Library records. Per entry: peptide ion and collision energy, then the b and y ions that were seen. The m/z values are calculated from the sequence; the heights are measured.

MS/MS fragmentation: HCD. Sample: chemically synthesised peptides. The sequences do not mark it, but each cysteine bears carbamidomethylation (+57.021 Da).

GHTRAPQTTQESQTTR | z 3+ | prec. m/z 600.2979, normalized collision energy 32
> 175.1190=13 = y1
> 195.0876=88 = b2
> 226.6219=3 = b4^2
> 262.1404=7 = b5^2
> 276.1666=10 = y2
> 296.1353=10 = b3
> 310.6668=15 = b6^2
> 374.6961=54 = b7^2
> 377.2143=20 = y3
> 425.2199=39 = b8^2
> 452.2365=13 = b4
> 475.7438=31 = b9^2
> 505.2729=20 = y4
> 523.2736=22 = b5
> 539.7731=15 = b10^2
> 592.3049=90 = y5
> 604.2944=10 = b11^2
> 638.8101=8 = y11^2
> 647.8104=4 = b12^2
> 721.3475=96 = y6
> 748.3849=31 = b7
> 752.3792=16 = y13^2
> 802.9030=97 = y14^2
> 849.4061=100 = y7
> 950.4537=56 = y8
> 1051.5015=34 = y9
> 1078.5388=4 = b10
> 1179.5601=3 = y10
> 1276.6128=2 = y11

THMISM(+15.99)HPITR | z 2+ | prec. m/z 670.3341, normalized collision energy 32
> 175.1190=15 = y1
> 239.1139=100 = b2
> 370.1544=58 = b3
> 429.2185=6 = y7^2
> 483.2384=7 = b4
> 486.3035=25 = y4
> 551.2808=12 = y9^2
> 619.8102=18 = y10^2
> 623.3624=11 = y5
> 857.4298=23 = y7
> 970.5139=32 = y8
> 1101.5543=55 = y9

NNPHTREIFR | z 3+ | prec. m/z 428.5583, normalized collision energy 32
> 175.1190=32 = y1
> 229.0931=5 = b2
> 322.1874=4 = y2
> 360.7112=4 = y5^2
> 411.2350=35 = y6^2
> 435.2714=5 = y3
> 479.7645=34 = y7^2
> 528.2909=100 = y8^2
> 564.3140=5 = y4
> 585.3123=9 = y9^2

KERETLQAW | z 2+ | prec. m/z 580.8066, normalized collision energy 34
> 205.0972=100 = y1
> 276.1343=57 = y2
> 322.6718=3 = b5^2
> 379.2138=18 = b6^2
> 404.1928=3 = y3
> 414.2459=5 = b3
> 443.2431=34 = b7^2
> 452.2378=1 = y7^2
> 478.7616=33 = b8^2
> 543.2885=6 = b4
> 644.3362=8 = b5
> 757.4203=38 = b6
> 885.4789=74 = b7
> 903.4683=5 = y7
> 956.5160=43 = b8
> 1032.5109=8 = y8